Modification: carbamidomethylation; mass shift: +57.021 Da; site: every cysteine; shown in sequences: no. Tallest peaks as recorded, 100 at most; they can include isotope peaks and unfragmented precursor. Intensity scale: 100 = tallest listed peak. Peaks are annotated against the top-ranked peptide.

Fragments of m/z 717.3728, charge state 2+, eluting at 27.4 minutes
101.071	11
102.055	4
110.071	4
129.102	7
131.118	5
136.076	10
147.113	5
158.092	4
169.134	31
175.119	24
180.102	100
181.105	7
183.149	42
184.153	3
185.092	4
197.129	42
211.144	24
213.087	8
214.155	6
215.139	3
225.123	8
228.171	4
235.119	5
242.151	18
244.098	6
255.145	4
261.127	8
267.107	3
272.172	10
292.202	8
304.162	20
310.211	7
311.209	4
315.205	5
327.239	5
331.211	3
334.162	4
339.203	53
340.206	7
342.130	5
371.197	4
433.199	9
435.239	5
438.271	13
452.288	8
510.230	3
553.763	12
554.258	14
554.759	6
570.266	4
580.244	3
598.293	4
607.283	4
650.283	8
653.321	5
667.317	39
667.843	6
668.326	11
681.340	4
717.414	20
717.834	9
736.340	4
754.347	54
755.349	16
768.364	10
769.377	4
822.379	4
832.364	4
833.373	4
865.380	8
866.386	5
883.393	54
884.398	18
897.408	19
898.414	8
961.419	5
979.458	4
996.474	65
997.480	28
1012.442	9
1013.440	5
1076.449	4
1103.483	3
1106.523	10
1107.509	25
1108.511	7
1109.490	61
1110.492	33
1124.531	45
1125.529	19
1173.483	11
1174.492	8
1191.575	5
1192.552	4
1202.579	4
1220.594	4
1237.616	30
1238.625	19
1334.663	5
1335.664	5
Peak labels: 101.071 = immonium Q, 102.055 = immonium E, 110.071 = immonium H, 158.092 = y1-NH3, 169.134 = a2, 175.119 = y1, 183.149 = internal PL-CO, 184.153 = internal PL-CO isotope, 185.092 = internal SP, 197.129 = b2, 211.144 = internal PL, 214.155 = internal LQ-CO, 235.119 = internal PH, 242.151 = internal LQ, 267.107 = internal HE, 292.202 = b3-H2O, 304.162 = y2, 310.211 = b3, 339.203 = internal PLQ, 340.206 = internal PLQ isotope, 433.199 = y3, 438.271 = b4, 452.288 = internal PLQL, 553.763 = y9-H2O++, 554.258 = y9-NH3++, 554.759 = y9-NH3++ isotope, 570.266 = y4, 650.283 = y5-NH3, 667.317 = y5, 667.843 = y11++, 668.326 = y5 isotope, 736.340 = y6-H2O, 754.347 = y6, 755.349 = y6 isotope, 865.380 = y7-H2O, 866.386 = y7-H2O isotope, 883.393 = y7, 884.398 = y7 isotope, 996.474 = y8, 997.480 = y8 isotope, 1106.523 = y9-H2O, 1107.509 = y9-NH3, 1108.511 = y9-NH3 isotope, 1124.531 = y9, 1125.529 = y9 isotope, 1220.594 = y10-NH3, 1237.616 = y10, 1238.625 = y10 isotope, 1334.663 = y11, 1335.664 = y11 isotope
Best match: VPLQLESPHEER [very strong]
PTMs: none | Molecular formula: C62H100N18O21 | Explained intensity: 64% | Bonds covered: 11 of 11 | Order taken from the database: none

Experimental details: Sample details: run type: standard. The spectra were recorded with HCD fragmentation. Material: synthetic peptides.